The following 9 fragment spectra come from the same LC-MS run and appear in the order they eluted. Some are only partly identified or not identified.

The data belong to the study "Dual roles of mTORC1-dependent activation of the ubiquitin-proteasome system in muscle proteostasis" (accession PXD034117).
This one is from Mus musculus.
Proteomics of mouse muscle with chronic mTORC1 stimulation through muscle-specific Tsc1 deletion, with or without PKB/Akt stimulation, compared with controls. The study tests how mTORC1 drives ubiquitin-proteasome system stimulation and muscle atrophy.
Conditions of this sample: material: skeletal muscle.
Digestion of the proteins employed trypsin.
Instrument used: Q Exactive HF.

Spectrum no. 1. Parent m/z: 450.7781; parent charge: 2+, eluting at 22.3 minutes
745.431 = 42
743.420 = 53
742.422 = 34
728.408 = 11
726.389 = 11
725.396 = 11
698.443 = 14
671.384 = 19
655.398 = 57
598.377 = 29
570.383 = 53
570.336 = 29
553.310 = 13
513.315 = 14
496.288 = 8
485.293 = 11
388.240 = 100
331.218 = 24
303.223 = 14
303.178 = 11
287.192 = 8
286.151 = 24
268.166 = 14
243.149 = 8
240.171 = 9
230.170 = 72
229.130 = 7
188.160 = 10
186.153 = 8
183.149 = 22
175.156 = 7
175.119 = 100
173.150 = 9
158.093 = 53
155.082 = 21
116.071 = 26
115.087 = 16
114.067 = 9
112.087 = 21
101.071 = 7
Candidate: [TMT6plex]-TGPIGAR
Probability correct: 99%
Alternative assignments: n/a
Fragment matches: 175.119: y1 | 303.178: y3 | 513.315: y5 | 570.336: y6 | 331.218: b1 | 388.240: b2 | 485.293: b3 | 598.377: b4 | 655.398: b5 | 158.093: y1-NH3 | 229.130: y2-NH3 | 286.151: y3-NH3 | 496.288: y5-NH3 | 553.310: y6-NH3 | 303.223: a1 | 570.383: a4 | 155.082: internal GP | 268.166: internal GPI | 112.087: immonium R-NH3 | 230.170: tag ion

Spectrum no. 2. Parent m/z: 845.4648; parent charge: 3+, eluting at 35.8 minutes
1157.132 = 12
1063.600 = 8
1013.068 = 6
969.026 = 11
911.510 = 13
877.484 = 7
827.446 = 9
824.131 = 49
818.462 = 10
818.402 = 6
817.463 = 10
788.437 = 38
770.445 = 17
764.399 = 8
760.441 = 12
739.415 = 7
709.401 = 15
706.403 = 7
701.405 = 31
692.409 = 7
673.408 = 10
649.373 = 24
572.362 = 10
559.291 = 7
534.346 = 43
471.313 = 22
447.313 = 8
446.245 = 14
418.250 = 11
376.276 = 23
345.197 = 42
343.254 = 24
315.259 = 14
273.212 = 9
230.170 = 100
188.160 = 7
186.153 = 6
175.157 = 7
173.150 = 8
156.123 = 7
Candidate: [TMT6plex]-DTPPK[TMT6plex]REEM[Oxidation]VLDDSAK[TMT6plex]
Probability correct: 99%
Alternative assignments: n/a
Fragment matches: 376.276: y1 | 447.313: y2 | 534.346: y3 | 649.373: y4 | 764.399: y5 | 877.484: y6 | 345.197: b1 | 446.245: b2 | 706.403: b8^2+ | 418.250: a2 | 824.131: p-CH4SO^3+ | 230.170: tag ion

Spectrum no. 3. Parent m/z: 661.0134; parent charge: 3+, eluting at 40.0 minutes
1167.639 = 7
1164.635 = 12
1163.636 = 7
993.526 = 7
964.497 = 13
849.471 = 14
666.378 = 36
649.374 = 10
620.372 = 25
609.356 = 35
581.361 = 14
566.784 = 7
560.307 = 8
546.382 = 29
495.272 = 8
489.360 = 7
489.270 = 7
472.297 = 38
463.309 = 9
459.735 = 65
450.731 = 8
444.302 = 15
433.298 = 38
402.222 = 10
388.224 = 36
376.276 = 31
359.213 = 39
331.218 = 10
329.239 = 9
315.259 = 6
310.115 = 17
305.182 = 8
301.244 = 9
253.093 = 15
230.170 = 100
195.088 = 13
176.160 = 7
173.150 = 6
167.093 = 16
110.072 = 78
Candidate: [TMT6plex]-EIHGHDVDGMDLGK[TMT6plex]
Probability correct: 99%
Alternative assignments: n/a
Fragment matches: 376.276: y1 | 433.298: y2 | 546.382: y3 | 849.471: y6 | 964.497: y7 | 359.213: b1 | 472.297: b2 | 609.356: b3 | 305.182: b3^2+ | 666.378: b4 | 402.222: b5^2+ | 459.735: b6^2+ | 566.784: b8^2+ | 450.731: b6-H2O^2+ | 331.218: a1 | 444.302: a2 | 581.361: a3 | 167.093: internal HG-CO | 195.088: internal HG | 253.093: internal HD | 310.115: internal GHD | 110.072: immonium H | 230.170: tag ion

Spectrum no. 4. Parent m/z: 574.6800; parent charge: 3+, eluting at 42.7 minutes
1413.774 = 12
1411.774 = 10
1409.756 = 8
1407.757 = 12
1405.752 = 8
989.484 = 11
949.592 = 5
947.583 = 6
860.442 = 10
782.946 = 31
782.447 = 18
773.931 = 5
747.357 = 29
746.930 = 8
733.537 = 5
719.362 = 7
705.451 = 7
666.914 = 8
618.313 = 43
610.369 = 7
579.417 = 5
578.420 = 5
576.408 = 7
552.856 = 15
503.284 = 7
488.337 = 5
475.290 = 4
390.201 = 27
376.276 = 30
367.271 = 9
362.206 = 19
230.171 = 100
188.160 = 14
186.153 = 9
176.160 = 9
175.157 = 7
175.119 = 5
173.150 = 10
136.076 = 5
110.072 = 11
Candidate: [TMT6plex]-C[Carbamidomethyl]LDEIEK[TMT6plex]K[TMT6plex]
Probability correct: 90%
Alternative assignments: n/a
Fragment matches: 376.276: y1 | 733.537: y2 | 367.271: y2^2+ | 488.337: y4^2+ | 552.856: y5^2+ | 610.369: y6^2+ | 666.914: y7^2+ | 390.201: b1 | 503.284: b2 | 618.313: b3 | 747.357: b4 | 860.442: b5 | 989.484: b6 | 362.206: a1 | 475.290: a2 | 719.362: a4 | 230.171: tag ion

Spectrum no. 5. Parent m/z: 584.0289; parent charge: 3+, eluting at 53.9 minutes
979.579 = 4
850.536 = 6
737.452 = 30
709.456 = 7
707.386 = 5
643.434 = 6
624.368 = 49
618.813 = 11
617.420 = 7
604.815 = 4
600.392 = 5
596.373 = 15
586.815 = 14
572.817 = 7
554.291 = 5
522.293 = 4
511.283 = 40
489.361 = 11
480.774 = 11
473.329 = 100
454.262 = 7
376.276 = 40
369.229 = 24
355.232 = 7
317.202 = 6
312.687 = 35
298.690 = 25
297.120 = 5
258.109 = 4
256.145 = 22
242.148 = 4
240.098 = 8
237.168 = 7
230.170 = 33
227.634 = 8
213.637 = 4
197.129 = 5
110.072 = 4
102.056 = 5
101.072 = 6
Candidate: [TMT6plex]-SHGLLIEQGIPK[TMT6plex]
Probability correct: 99%
Alternative assignments: n/a
Fragment matches: 376.276: y1 | 473.329: y2 | 237.168: y2^2+ | 643.434: y4 | 317.202: b1 | 454.262: b2 | 227.634: b2^2+ | 511.283: b3 | 256.145: b3^2+ | 624.368: b4 | 312.687: b4^2+ | 737.452: b5 | 369.229: b5^2+ | 850.536: b6 | 979.579: b7 | 596.373: a4 | 709.456: a5 | 240.098: internal EQ-H2O | 258.109: internal EQ | 101.072: immonium Q | 102.056: immonium E | 110.072: immonium H | 230.170: tag ion

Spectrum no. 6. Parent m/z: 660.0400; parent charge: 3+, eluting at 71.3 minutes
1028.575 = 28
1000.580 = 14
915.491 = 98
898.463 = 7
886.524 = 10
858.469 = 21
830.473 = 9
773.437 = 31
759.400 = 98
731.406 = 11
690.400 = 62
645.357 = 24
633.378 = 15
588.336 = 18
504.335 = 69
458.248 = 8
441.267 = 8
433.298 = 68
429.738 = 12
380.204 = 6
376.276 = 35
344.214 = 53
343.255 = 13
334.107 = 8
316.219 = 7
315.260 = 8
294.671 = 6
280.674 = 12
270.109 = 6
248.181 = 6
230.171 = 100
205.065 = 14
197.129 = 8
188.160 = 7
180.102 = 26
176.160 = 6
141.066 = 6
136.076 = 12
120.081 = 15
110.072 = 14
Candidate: [TMT6plex]-NPFGNVGLLM[Oxidation]GEAGK[TMT6plex]
Probability correct: 90%
Alternative assignments: n/a
Fragment matches: 376.276: y1 | 433.298: y2 | 504.335: y3 | 633.378: y4 | 690.400: y5 | 344.214: b1 | 441.267: b2 | 588.336: b3 | 645.357: b4 | 759.400: b5 | 858.469: b6 | 915.491: b7 | 1028.575: b8 | 773.437: y6-CH4SO | 886.524: y7-CH4SO | 898.463: b7-NH3 | 316.219: a1 | 731.406: a5 | 830.473: a6 | 1000.580: a8 | 205.065: internal M[Oxidation]G | 334.107: internal M[Oxidation]GE | 120.081: immonium F | 230.171: tag ion

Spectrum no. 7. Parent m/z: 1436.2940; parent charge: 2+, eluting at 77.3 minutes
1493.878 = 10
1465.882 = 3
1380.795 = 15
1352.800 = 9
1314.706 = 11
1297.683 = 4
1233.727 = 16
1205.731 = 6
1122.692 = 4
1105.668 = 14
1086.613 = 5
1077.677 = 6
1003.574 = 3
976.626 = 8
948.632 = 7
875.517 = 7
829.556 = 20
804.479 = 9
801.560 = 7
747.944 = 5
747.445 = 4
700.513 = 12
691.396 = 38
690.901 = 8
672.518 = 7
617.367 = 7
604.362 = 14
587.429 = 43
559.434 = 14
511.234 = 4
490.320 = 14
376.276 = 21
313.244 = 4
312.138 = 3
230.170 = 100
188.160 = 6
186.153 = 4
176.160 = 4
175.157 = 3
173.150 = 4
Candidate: [TMT6plex]-K[TMT6plex]IEFEQFLPM[Oxidation]MQAISNNK[TMT6plex]
Probability correct: 65%
Alternative assignments: [TMT6plex]-K[TMT6plex]IEFEQFLPMM[Oxidation]QAISNNK[TMT6plex] (35%)
Fragment matches (top candidate): 376.276: y1 | 490.320: y2 | 604.362: y3 | 691.396: y4 | 804.479: y5 | 875.517: y6 | 1003.574: y7 | 587.429: b1 | 700.513: b2 | 829.556: b3 | 976.626: b4 | 1105.668: b5 | 1233.727: b6 | 1380.795: b7 | 1493.878: b8 | 1314.706: y10-CH4SO | 559.434: a1 | 672.518: a2 | 801.560: a3 | 948.632: a4 | 1077.677: a5 | 1205.731: a6 | 1352.800: a7 | 1465.882: a8 | 230.170: tag ion

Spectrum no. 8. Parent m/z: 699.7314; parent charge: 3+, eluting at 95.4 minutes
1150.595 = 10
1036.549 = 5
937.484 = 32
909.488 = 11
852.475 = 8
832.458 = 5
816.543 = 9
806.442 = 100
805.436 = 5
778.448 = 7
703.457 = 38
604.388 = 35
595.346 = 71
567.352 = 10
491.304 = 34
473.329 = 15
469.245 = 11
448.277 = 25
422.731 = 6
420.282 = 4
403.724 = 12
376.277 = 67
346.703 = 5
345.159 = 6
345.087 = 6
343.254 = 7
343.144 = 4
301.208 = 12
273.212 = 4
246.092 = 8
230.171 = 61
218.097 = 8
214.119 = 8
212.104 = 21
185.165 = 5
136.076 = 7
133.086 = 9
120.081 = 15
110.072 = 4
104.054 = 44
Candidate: [TMT6plex]-AFFPNMVNMIVLDK[TMT6plex]
Probability correct: 99%
Alternative assignments: n/a
Fragment matches: 376.277: y1 | 491.304: y2 | 604.388: y3 | 703.457: y4 | 816.543: y5 | 301.208: b1 | 448.277: b2 | 595.346: b3 | 806.442: b5 | 937.484: b6 | 1036.549: b7 | 1150.595: b8 | 273.212: a1 | 420.282: a2 | 567.352: a3 | 778.448: a5 | 909.488: a6 | 212.104: internal PN | 214.119: internal VN | 218.097: internal NM-CO | 246.092: internal NM | 343.144: internal PNM | 345.159: internal NMV | 104.054: immonium M | 120.081: immonium F | 230.171: tag ion

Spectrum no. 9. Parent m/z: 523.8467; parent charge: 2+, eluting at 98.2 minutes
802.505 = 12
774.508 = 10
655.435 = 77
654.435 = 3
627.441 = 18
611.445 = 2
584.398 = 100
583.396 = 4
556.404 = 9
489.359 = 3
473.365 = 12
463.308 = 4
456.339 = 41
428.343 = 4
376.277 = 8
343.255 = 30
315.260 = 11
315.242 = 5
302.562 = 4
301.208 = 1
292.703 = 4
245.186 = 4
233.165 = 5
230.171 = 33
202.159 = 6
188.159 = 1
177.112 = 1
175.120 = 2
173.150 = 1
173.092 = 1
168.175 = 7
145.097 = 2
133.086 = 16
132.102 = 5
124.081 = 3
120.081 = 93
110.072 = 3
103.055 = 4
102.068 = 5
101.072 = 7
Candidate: [TMT6plex]-LLQAFII
Probability correct: 98%
Alternative assignments: n/a
Fragment matches: 132.102: y1 | 245.186: y2 | 343.255: b1 | 456.339: b2 | 584.398: b3 | 655.435: b4 | 802.505: b5 | 315.260: a1 | 428.343: a2 | 556.404: a3 | 627.441: a4 | 774.508: a5 | 101.072: immonium Q | 120.081: immonium F | 230.171: tag ion